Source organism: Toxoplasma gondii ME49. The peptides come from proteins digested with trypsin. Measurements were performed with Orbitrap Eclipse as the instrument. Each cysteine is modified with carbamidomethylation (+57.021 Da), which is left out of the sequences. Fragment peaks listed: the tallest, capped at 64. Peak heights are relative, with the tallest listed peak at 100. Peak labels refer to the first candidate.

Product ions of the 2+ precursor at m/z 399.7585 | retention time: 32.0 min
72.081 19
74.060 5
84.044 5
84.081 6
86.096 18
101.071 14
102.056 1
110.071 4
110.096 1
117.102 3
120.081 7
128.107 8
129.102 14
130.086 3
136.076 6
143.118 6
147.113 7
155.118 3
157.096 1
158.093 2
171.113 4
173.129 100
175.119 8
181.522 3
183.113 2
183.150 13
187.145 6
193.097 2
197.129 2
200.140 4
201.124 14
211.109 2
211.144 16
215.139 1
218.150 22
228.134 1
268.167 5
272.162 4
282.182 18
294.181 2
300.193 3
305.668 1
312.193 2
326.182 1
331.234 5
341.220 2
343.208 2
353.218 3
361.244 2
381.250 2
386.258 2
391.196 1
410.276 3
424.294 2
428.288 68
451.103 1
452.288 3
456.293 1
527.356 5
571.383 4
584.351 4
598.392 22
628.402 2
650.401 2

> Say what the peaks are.
y(1) 147.113
y(2) 218.150
y(3) 331.234
y(4) 428.288
y(5) 527.356
y(6) 598.392
b(2) 201.124
b(3) 272.162
y(1)-H2O 129.102
y(1)-NH3 130.086
y(2)-H2O 200.140
y(4)-H2O 410.276
b(2)-H2O 183.113
b(4)-H2O 353.218
a(1) 74.060
a(2) 173.129
int. VA-CO 143.118
int. VA 171.113
int. PL-CO 183.150
int. VP 197.129
int. PL 211.144
int. AVP 268.167
int. PLA 282.182
int. AVPL 381.250
imm V 72.081
imm K-NH3 84.081
imm L/I 86.096

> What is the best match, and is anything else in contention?
TVAVPLAK
How sure: 0.99

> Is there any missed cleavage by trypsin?
None present.

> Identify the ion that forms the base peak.
The ion observed at m/z 173.129 is a(2). It represents the first 2 residues (TV), charge 1+, minus CO.